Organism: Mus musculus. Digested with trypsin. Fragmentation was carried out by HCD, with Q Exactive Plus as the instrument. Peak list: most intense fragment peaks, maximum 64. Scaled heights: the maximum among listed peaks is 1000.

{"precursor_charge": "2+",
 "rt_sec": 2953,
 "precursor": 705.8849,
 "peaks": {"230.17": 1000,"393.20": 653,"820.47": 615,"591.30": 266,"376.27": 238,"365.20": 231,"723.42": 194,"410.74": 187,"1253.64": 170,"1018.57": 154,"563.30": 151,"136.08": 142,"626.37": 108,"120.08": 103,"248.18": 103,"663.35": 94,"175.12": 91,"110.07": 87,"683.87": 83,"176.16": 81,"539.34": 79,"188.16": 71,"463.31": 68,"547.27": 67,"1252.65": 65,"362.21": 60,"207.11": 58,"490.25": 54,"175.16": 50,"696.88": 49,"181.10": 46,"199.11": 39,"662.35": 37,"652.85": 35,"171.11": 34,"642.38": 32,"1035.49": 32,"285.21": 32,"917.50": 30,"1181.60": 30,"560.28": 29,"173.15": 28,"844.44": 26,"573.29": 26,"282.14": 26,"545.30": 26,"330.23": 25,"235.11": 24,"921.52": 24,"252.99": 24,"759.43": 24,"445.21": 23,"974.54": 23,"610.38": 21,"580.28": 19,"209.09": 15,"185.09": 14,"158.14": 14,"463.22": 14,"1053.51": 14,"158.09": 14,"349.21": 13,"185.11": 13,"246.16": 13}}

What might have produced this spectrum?
[TMT6plex]-M[Dioxidation]PTPPSYK[TMT6plex] (0.90)

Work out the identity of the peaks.
cleaved tag 230.17, b1 393.20, y5 820.47, b3 591.30, y1 376.27, a1 365.20, y4 723.42, y5^2 410.74, y7 1018.57, a3 563.30, imm Y 136.08, y3 626.37, y2 539.34, y4^2 362.21, b2 490.25, precursor-H2O^2 696.88, internal PT-H2O 181.10, internal PT 199.11, internal PT-CO 171.11, b7 1035.49, b3-H2O 573.29, internal PPS 282.14, y6 921.52, internal PPSY 445.21, internal PS 185.09